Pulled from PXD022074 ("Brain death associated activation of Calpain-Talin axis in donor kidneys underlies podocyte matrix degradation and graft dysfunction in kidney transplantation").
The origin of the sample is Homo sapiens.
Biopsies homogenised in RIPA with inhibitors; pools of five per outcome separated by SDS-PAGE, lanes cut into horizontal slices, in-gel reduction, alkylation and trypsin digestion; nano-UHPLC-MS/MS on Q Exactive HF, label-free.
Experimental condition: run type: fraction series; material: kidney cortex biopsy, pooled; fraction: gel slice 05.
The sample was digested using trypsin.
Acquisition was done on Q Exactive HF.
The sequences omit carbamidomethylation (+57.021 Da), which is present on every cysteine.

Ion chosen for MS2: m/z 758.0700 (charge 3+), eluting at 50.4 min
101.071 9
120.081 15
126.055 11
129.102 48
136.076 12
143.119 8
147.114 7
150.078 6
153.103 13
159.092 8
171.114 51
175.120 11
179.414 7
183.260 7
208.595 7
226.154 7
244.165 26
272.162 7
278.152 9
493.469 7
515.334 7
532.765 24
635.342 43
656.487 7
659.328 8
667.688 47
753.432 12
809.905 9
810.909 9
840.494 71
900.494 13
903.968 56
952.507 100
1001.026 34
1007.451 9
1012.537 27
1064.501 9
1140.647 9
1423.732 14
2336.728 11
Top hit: VATPPPSAQPWKGDPVEQLVR
Reliability: 0.90
Runners-up: none found
Chemical formula: C103H162N28O30 | Calculated monoisotopic mass: 2271.2012 Da | Error: -5.7 ppm | Backbone bonds with an ion: 9 of 20 | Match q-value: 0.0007 | Protein: Tensin-2 (TNS2, Q63HR2) | Species: Homo sapiens | Residues the ladder does not order: V1-A2, P6-W11, G13-D14, P15-E17, Q18-V20
Ion assignments: 952.507 = y17^2 | 840.494 = y7 | 903.968 = y16^2 | 171.114 = b2 | 667.688 = y18^3 | 1001.026 = y18^2 | 1012.537 = y9 | 244.165 = a3 | 153.103 = b2-H2O | 175.120 = y1 | 101.071 = immonium Q | 1140.647 = y10 | 159.092 = immonium W | 143.119 = a2 | 272.162 = b3 | 515.334 = y4